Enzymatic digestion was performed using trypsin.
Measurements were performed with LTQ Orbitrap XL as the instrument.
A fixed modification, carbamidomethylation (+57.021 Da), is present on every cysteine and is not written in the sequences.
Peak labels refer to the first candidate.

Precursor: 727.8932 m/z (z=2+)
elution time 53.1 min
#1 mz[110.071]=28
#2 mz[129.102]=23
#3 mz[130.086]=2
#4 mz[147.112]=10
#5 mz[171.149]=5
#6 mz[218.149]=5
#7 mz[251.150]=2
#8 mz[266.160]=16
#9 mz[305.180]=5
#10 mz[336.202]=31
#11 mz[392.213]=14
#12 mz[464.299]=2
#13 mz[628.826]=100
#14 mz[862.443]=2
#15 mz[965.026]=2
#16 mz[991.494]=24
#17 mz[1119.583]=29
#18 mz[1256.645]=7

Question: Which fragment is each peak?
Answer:
- y11++, 628.826
- b3+, 336.202
- y10+, 1119.583
- H immonium, 110.071
- y9+, 991.494
- y1-H2O+, 129.102
- HK internal, 266.160
- y4+, 392.213
- y1+, 147.112
- y11+, 1256.645
- y3+, 305.180
- y2+, 218.149
- a2+, 171.149
- y8+, 862.443
- y1-NH3+, 130.086
- b4+, 464.299

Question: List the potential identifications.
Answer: VVHKEEDLISSAK [very high]

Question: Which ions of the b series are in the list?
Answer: b3 and b4.

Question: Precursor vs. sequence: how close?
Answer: By calculation the m/z is 727.8961, which means an error of -4.0 ppm.

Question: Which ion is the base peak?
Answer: m/z 628.826 represents y11++, namely the last 11 residues (HKEEDLISSAK), charge 2+.